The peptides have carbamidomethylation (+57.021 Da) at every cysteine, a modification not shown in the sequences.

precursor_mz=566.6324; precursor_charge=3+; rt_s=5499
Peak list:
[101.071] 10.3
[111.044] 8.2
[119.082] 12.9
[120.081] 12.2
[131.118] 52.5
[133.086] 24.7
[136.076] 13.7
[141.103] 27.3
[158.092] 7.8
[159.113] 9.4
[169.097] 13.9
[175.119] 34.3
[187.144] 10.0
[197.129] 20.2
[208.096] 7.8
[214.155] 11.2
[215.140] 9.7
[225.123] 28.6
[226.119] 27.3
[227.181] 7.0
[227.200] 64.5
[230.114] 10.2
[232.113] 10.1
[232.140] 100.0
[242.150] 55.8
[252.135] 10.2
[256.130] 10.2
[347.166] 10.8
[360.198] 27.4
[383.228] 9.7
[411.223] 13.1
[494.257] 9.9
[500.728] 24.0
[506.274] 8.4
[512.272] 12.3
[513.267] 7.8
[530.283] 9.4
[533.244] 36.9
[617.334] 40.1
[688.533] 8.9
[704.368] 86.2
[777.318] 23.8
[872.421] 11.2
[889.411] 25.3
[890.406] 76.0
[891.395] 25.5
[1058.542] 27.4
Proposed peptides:
- (-17.03)-QSVLTQPASVSGSLGQR - 90%
Monoisotopic mass: 1696.8744 Da; Mass error: +0.6 ppm; Intensity explained: 24%; Bonds covered: 6 of 16; Measured neutral mass: 1696.875 Da
Labelled peaks: [(101.07, "immonium Q"), (158.09, "y1-NH3"), (175.12, "y1"), (256.13, "int. PAS"), (360.20, "y3"), (383.23, "a4"), (411.22, "b4"), (494.26, "b5-H2O"), (512.27, "b5"), (617.33, "y6"), (704.37, "y7")]

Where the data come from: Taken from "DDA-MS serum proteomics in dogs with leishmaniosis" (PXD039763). Sample source (organism): Canis lupus familiaris. Sample conditions: material: serum; extract: SCX elution 100 mM NH4HCO3. The digesting enzyme was trypsin. Instrument for these spectra: Q Exactive.